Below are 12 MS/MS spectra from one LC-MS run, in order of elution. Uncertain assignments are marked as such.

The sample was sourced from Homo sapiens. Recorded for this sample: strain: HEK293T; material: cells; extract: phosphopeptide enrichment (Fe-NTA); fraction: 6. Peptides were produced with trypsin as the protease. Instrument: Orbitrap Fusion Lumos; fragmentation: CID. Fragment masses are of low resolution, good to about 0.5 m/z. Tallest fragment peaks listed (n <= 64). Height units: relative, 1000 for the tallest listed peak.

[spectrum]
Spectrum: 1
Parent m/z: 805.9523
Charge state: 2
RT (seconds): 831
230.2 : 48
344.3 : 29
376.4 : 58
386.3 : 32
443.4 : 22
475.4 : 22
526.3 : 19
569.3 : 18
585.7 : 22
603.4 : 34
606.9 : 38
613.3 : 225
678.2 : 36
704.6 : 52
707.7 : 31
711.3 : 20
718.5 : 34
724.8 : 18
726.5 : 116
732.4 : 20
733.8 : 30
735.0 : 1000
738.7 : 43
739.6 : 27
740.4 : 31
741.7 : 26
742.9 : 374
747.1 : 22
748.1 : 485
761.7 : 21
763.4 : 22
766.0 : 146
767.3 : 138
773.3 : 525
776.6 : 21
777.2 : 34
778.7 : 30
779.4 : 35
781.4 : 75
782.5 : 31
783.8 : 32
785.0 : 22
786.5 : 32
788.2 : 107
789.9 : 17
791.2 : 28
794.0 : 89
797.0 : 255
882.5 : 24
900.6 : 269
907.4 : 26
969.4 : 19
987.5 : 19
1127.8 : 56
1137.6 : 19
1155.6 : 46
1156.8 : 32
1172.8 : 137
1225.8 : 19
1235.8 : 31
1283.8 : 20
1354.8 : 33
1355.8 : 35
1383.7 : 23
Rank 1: (+229.16)-RGT(+79.97)SPVTQVK(+229.16) [likely]; (+229.16)-RGTS(+79.97)PVTQVK(+229.16) [unlikely]
Protein: Transcription factor SOX-6 (SOX6, P35712)
Ions assigned under the best match:
- y1, 376.4
- b1, 386.3
- b2, 443.4
- y2, 475.4
- b3-H3PO4, 526.3
- y3, 603.4
- b4-H3PO4 or y9²⁺, 613.3
- y4, 704.6
- b4, 711.3
- y5-NH3, 786.5
- precursor-H2O²⁺, 797.0
- y6-H2O, 882.5
- y6, 900.6
- b6, 907.4
- y9-H3PO4, 1127.8
- b9-H3PO4, 1137.6
- b9, 1235.8

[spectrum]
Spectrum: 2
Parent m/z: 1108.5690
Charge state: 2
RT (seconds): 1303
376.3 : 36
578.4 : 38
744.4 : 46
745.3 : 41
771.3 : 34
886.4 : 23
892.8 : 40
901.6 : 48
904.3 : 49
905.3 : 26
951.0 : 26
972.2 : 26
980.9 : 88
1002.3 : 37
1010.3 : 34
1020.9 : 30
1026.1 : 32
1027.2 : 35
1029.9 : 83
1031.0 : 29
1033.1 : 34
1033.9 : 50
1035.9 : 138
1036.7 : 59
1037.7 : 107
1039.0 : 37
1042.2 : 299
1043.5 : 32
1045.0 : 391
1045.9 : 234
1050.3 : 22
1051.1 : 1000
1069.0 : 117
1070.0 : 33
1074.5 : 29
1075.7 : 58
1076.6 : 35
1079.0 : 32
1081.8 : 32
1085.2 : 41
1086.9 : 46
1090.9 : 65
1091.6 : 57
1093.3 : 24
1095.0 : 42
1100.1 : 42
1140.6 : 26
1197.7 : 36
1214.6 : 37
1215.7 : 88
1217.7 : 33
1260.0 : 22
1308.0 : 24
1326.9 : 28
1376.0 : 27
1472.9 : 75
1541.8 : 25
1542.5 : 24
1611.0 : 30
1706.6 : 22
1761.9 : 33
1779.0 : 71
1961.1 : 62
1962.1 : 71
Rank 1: (+229.16)-SSSSS(+79.97)QESLNRPLSAK(+229.16) [possible]; (+229.16)-SS(+79.97)SSSQESLNRPLSAK(+229.16) [unlikely]; (+229.16)-SSS(+79.97)SSQESLNRPLSAK(+229.16) [unlikely]; (+229.16)-SSSS(+79.97)SQESLNRPLSAK(+229.16) [unlikely]
Protein: CLIP-associating protein 1 (CLASP1, Q7Z460)
Ions assigned under the best match:
- b4, 578.4
- y5, 744.4
- y15-H3PO4²⁺, 901.6
- b7-H3PO4, 904.3
- b7-H3PO4 13C, 905.3
- b7, 1002.3
- y9-NH3, 1197.7
- y9, 1214.6
- a12, 1541.8

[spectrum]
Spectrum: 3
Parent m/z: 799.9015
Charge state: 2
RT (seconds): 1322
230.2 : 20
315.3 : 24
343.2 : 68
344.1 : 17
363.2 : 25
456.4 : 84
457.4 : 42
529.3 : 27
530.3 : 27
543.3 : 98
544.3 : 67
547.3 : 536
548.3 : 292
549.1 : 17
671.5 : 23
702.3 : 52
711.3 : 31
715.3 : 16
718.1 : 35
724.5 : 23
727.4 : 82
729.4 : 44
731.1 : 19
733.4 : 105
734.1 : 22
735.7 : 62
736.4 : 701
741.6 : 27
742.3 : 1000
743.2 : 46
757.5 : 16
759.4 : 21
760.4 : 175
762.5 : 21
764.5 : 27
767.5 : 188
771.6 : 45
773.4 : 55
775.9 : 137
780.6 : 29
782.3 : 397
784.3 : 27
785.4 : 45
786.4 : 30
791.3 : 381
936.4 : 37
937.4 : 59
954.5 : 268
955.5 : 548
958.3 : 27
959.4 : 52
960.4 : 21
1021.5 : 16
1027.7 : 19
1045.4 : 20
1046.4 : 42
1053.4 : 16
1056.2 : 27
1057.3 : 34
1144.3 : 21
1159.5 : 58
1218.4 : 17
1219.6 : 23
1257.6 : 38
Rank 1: (+229.16)-IISPGSST(+79.97)PSSTR [likely]; (+229.16)-IISPGSS(+79.97)TPSSTR [unlikely]
Protein: Regulation of nuclear pre-mRNA domain-containing protein 2 (RPRD2, Q5VT52)
Ions assigned under the best match:
- a1, 315.3
- b1, 343.2
- y3, 363.2
- b2, 456.4
- b3, 543.3
- y5, 547.3
- y6-NH3, 711.3
- b6, 784.3
- precursor-H2O²⁺, 791.3
- b8-H3PO4, 954.5
- y9, 959.4
- y9 13C, 960.4
- y11-H3PO4, 1045.4

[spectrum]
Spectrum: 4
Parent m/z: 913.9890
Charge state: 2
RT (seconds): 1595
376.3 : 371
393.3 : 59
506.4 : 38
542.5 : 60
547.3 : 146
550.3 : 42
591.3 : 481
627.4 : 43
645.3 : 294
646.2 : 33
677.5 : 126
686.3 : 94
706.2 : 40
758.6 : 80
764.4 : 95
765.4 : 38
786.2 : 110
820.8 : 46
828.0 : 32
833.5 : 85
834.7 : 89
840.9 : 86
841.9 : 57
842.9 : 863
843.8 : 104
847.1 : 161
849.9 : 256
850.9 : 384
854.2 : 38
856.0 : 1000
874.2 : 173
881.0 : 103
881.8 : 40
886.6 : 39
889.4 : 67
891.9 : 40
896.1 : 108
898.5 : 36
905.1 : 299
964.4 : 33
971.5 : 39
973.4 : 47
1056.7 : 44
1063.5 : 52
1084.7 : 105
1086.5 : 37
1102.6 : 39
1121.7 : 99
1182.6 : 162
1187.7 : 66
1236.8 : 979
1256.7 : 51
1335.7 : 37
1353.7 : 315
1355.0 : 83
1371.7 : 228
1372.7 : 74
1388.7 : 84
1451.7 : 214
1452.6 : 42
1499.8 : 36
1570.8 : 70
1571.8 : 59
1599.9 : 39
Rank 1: (+229.16)-RS(+79.97)STLSQLPGDK(+229.16) [likely]; (+229.16)-RSS(+79.97)TLSQLPGDK(+229.16) [unlikely]
Protein: C-Jun-amino-terminal kinase-interacting protein 4 (SPAG9, O60271)
Ions assigned under the best match:
- y1, 376.3
- b3-H3PO4, 542.5
- b9-H3PO4²⁺, 591.3
- y4-H2O, 627.4
- y4, 645.3
- y4 13C, 646.2
- b11-H3PO4²⁺, 677.5
- y5, 758.6
- y6, 886.6
- precursor-H2O²⁺, 905.1
- b7-H3PO4, 971.5
- y7, 973.4
- b8-H3PO4, 1084.7
- y8, 1086.5
- b8, 1182.6
- y9, 1187.7
- y10-H2O, 1256.7
- b11-H3PO4, 1353.7
- b11, 1451.7
- b11 13C, 1452.6

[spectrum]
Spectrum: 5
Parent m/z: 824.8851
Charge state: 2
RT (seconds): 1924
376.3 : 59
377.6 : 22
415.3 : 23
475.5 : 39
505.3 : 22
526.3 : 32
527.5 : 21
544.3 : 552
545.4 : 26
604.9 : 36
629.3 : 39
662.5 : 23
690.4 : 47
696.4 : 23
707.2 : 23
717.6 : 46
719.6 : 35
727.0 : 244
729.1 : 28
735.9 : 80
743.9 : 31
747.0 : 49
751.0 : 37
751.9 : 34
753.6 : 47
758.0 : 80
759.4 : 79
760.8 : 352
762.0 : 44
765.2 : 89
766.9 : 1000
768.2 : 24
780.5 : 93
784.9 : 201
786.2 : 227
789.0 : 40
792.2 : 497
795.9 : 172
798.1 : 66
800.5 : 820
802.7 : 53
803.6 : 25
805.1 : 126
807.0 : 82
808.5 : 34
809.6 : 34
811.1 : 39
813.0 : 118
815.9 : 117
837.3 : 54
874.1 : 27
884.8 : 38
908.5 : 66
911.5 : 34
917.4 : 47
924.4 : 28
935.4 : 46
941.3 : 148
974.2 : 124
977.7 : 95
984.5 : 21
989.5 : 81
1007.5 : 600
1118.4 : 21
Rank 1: (+229.16)-GQAGFFST(+79.97)PGGASR [probable]
Modified residues: a TMT 6/10/11-plex tag on the N-terminus and phosphorylation on T8; Protein: Exocyst complex component 8 (EXOC8, Q8IYI6)
Ions assigned:
- b2, 415.3
- y6, 544.3
- y6 13C, 545.4
- b5, 690.4
- a6, 809.6
- precursor-H2O²⁺, 815.9
- b7, 924.4
- y9-H2O, 941.3
- b8-H3PO4, 1007.5

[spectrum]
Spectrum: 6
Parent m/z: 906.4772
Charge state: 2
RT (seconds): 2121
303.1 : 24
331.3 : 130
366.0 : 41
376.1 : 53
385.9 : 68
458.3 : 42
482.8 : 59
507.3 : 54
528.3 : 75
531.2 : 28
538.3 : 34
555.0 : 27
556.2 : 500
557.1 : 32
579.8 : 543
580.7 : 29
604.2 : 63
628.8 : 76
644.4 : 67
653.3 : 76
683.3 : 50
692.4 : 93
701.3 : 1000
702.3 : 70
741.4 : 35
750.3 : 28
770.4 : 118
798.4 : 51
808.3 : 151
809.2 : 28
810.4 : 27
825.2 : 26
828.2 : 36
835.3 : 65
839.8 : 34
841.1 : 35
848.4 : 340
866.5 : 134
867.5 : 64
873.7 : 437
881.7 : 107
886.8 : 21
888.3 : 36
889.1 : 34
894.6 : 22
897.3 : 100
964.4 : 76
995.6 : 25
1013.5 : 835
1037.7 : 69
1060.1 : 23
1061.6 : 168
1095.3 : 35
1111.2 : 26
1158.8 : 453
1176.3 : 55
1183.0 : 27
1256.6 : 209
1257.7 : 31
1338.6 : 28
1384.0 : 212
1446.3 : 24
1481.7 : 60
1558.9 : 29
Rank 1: (+229.16)-TPQPPPPS(+79.97)PPMK(+229.16) [confident]
Modified residues: a TMT 6/10/11-plex tag on the N-terminus, phosphorylation on S8 and a TMT 6/10/11-plex tag on K12; Protein: Proline-rich protein 14 (PRR14, Q9BWN1)
Ions assigned:
- a1, 303.1
- b1, 331.3
- y1, 376.1
- y7-H3PO4²⁺, 482.8
- y2, 507.3
- a3, 528.3
- y8-H3PO4²⁺, 531.2
- b3-H2O, 538.3
- b3, 556.2
- b3 13C, 557.1
- y9-H3PO4²⁺, 579.8
- y3, 604.2
- y9²⁺, 628.8
- b4, 653.3
- y4-H2O, 683.3
- y11-H3PO4²⁺, 692.4
- y4, 701.3
- y4 13C, 702.3
- y11²⁺, 741.4
- b5, 750.3
- y5-H3PO4, 770.4
- precursor-H2O²⁺, 897.3
- y7-H3PO4, 964.4
- b8-H3PO4, 1013.5
- y8-H3PO4, 1061.6
- y9-H3PO4, 1158.8
- y9, 1256.6
- y9 13C, 1257.7
- b11-H3PO4, 1338.6
- y11, 1481.7

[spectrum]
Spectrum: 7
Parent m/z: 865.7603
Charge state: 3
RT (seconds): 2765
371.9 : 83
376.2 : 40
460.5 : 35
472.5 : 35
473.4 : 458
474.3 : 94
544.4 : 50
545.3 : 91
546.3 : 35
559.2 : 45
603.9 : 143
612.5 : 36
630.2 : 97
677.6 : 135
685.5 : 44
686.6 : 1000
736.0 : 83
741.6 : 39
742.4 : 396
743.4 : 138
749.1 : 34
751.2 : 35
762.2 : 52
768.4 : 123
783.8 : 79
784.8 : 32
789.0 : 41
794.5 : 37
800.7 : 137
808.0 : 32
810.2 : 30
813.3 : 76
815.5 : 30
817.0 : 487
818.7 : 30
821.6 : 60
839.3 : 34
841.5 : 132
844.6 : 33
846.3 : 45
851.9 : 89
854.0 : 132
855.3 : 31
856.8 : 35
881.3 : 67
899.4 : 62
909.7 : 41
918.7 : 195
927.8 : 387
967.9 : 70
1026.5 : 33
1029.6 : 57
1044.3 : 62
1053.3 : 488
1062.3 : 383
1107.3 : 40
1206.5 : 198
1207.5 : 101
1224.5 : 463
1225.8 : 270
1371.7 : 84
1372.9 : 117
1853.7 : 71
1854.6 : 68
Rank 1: (+229.16)-SPS(+79.97)PASTSTVPNMTDAPTAPK(+229.16) [likely]; (+229.16)-S(+79.97)PSPASTSTVPNMTDAPTAPK(+229.16) [unlikely]; (+229.16)-SPSPAS(+79.97)TSTVPNMTDAPTAPK(+229.16) [unlikely]
Protein: Little elongation complex subunit 2 (ICE2, Q659A1)
Ions assigned under the best match:
- y5²⁺, 371.9
- y1, 376.2
- y2, 473.4
- y2 13C, 474.3
- y3, 544.4
- b10-H2O²⁺, 603.9
- b11-H3PO4²⁺, 612.5
- y11-H2O²⁺ or y11-NH3²⁺, 677.6
- y11²⁺, 686.6
- y12²⁺, 736.0
- y5, 742.4
- y5 13C, 743.4
- b5, 749.1
- b13²⁺, 783.8
- b7-H3PO4, 839.3
- b16-H2O²⁺, 918.7
- b16²⁺, 927.8
- b18²⁺, 1026.5
- y8, 1029.6
- b19-H2O²⁺, 1053.3
- b19²⁺, 1062.3
- b9-H2O, 1107.3
- b10-H2O, 1206.5
- b10-H2O 13C, 1207.5
- b10, 1224.5
- y11, 1371.7
- b16, 1853.7
- b16 13C, 1854.6

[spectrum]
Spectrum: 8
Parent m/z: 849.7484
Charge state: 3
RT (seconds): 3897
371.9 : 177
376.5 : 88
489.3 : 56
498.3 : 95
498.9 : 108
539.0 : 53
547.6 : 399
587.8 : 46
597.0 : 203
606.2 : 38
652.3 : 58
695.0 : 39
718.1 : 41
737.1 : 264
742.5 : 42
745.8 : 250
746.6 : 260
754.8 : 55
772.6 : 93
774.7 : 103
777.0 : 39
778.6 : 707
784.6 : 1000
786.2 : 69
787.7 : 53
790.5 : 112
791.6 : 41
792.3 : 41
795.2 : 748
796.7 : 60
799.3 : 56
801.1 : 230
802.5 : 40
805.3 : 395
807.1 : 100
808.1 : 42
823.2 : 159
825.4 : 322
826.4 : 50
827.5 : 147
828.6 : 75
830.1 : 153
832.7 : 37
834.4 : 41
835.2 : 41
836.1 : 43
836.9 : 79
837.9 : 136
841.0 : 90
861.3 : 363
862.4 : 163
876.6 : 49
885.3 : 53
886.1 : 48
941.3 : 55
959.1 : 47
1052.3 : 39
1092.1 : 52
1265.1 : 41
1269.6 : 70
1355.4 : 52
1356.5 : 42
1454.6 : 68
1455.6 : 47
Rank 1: (+229.16)-SMGTGDT(+79.97)PGLEVPSS(+79.97)PLRK(+229.16) [likely]; (+229.16)-SMGTGDT(+79.97)PGLEVPS(+79.97)SPLRK(+229.16) [unlikely]
Protein: Zinc finger C3HC-type protein 1 (ZC3HC1, Q86WB0)
Ions assigned under the best match:
- y4²⁺, 371.9
- y1, 376.5
- y11³⁺ or y7-H3PO4²⁺, 498.3
- y6²⁺, 498.9
- y8²⁺, 597.0
- b4, 606.2
- y10²⁺, 718.1
- y4, 742.5
- y11²⁺, 746.6
- b6, 778.6
- y12²⁺, 795.2
- b7-H3PO4, 861.3
- b7-H3PO4 13C, 862.4
- b11, 1355.4
- b11 13C, 1356.5
- b12, 1454.6
- b12 13C, 1455.6

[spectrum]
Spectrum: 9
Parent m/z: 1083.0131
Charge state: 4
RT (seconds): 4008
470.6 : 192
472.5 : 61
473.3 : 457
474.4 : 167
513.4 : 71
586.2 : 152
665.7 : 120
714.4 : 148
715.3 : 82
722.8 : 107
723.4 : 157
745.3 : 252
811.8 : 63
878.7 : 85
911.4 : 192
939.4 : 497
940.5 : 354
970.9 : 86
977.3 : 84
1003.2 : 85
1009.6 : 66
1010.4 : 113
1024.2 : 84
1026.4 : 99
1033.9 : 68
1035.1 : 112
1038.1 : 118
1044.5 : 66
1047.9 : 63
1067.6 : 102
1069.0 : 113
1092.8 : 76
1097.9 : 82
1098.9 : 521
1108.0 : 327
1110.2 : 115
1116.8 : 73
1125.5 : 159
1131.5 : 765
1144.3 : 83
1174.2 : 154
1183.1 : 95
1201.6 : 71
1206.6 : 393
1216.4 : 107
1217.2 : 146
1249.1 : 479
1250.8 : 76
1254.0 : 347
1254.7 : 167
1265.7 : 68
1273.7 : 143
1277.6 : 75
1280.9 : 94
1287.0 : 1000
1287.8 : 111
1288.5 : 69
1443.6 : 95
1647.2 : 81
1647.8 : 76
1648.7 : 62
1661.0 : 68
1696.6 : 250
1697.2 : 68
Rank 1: (+229.16)-APDTNK(+229.16)EDDSK(+229.16)DNDSES(+79.97)DYM(+15.99)FMAPGAGAIPK(+229.16) [unlikely]; (+229.16)-APDTNK(+229.16)EDDS(+79.97)K(+229.16)DNDSESDYMFM(+15.99)APGAGAIPK(+229.16) [unlikely]; (+229.16)-APDTNK(+229.16)EDDSK(+229.16)DNDSES(+79.97)DYMFM(+15.99)APGAGAIPK(+229.16) [unlikely]; (+229.16)-APDTNK(+229.16)EDDSK(+229.16)DNDS(+79.97)ESDYMFM(+15.99)APGAGAIPK(+229.16) [unlikely]
Ions assigned under the best match:
- y8²⁺, 470.6
- y2, 473.3
- y2 13C, 474.4
- b3, 513.4
- y3, 586.2
- b8²⁺, 665.7
- y5, 714.4
- y5 13C, 715.3
- b9²⁺, 722.8
- y8, 939.4
- y8 13C, 940.5
- y9, 1010.4
- b6-H2O, 1067.6
- y11, 1288.5
- y22²⁺, 1443.6
- b23-H3PO4²⁺, 1647.2

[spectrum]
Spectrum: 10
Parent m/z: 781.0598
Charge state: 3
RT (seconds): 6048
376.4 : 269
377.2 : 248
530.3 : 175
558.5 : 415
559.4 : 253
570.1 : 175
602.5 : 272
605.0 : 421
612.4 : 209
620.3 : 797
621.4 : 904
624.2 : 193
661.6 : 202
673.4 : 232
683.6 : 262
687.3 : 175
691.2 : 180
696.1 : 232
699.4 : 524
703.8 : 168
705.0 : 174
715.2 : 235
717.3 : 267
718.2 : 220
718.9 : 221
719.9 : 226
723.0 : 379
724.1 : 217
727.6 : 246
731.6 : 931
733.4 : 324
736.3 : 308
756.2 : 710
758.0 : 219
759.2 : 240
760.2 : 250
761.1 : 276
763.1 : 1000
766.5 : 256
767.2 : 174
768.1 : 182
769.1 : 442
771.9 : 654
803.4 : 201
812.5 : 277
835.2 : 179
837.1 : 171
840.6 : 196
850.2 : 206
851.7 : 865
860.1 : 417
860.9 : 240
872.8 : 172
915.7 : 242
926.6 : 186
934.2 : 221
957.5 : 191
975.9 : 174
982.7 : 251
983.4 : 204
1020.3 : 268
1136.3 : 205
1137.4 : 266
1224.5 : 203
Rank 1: (+229.16)-LVAAAS(+79.97)PSAMLSQSLDLSDR [likely]
Ions assigned:
- b10²⁺, 605.0
- b11-H3PO4²⁺, 612.4
- b11²⁺, 661.6
- b12²⁺, 705.0
- b13-H3PO4²⁺, 719.9
- b13²⁺, 769.1
- b14²⁺, 812.5
- b15-H2O²⁺, 860.1
- b16²⁺, 926.6
- b17-H3PO4²⁺, 934.2
- b17²⁺, 983.4

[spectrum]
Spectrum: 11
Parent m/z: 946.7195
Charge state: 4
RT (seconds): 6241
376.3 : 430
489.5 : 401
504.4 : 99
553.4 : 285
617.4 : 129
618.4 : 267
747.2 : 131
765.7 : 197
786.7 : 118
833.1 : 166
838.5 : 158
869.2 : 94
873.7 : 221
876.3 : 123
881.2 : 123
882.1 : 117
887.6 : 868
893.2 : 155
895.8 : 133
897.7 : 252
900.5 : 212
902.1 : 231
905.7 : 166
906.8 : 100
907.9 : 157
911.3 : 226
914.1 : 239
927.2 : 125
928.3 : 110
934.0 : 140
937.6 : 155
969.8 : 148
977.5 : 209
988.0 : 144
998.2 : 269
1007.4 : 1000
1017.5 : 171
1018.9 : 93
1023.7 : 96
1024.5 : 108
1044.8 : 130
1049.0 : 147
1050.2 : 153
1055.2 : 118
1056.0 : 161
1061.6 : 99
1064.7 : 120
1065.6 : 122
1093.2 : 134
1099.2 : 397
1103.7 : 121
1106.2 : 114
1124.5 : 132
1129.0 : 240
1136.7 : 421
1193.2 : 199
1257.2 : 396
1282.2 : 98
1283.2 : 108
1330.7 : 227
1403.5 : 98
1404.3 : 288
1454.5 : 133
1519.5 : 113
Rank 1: (+229.16)-K(+229.16)EFLEPDS(+79.97)WETLDQQQFFTEEELK(+229.16) [probable]; (+229.16)-K(+229.16)EFLEPDSWET(+79.97)LDQQQFFTEEELK(+229.16) [unlikely]
Modified residues: a TMT 6/10/11-plex tag on the N-terminus, a TMT 6/10/11-plex tag on K1, phosphorylation on S8 and a TMT 6/10/11-plex tag on K24; Protein: Nucleobindin-2 (NUCB2, P80303)
Ions assigned under the best match:
- y1, 376.3
- y2, 489.5
- b5²⁺, 553.4
- y3, 618.4
- y5, 876.3
- b10²⁺, 900.5
- b11-H3PO4²⁺, 902.1
- y6, 977.5
- b12²⁺, 1007.4
- y7, 1124.5
- b14²⁺, 1129.0
- b15²⁺, 1193.2
- b16²⁺, 1257.2
- b17²⁺, 1330.7
- b18²⁺, 1404.3
- b20²⁺, 1519.5

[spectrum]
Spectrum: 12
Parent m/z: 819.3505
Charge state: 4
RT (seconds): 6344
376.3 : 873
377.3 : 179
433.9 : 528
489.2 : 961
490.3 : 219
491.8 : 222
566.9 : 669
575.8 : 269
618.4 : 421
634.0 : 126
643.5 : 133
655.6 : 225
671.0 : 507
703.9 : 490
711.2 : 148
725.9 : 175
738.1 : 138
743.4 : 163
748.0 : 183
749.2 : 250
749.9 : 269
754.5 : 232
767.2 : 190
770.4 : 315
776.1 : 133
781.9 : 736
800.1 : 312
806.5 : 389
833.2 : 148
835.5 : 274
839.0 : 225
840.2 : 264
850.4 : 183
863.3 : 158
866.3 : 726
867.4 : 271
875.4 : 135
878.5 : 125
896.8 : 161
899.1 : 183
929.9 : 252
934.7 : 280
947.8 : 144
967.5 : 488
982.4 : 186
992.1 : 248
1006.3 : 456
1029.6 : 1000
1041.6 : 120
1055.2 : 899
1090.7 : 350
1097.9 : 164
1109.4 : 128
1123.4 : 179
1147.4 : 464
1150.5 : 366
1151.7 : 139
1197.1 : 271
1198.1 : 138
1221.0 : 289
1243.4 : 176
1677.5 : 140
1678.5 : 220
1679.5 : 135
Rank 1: (+42.01)-M(+15.99)EDSMDMDMS(+79.97)PLRPQNYLFGC(+57.02)ELK(+229.16) [likely]; (+42.01)-MEDSM(+15.99)DMDMS(+79.97)PLRPQNYLFGC(+57.02)ELK(+229.16) [unlikely]
Protein: Nucleophosmin (NPM1, P06748)
Ions assigned under the best match:
- y1, 376.3
- y1 13C, 377.3
- y2, 489.2
- y2 13C, 490.3
- y6²⁺, 491.8
- y3, 618.4
- y14³⁺ or b11-H3PO4²⁺, 655.6
- y15³⁺, 711.2
- b6-H2O, 749.2
- b6, 767.2
- y5, 835.5
- b14-H3PO4²⁺ or b13²⁺, 839.0
- y19³⁺, 875.4
- y21³⁺, 947.8
- y6 or y14²⁺, 982.4
- b17-H3PO4²⁺, 1041.6
- b17²⁺, 1090.7
- b18-H3PO4²⁺, 1097.9
- b18²⁺, 1147.4
- b13, 1677.5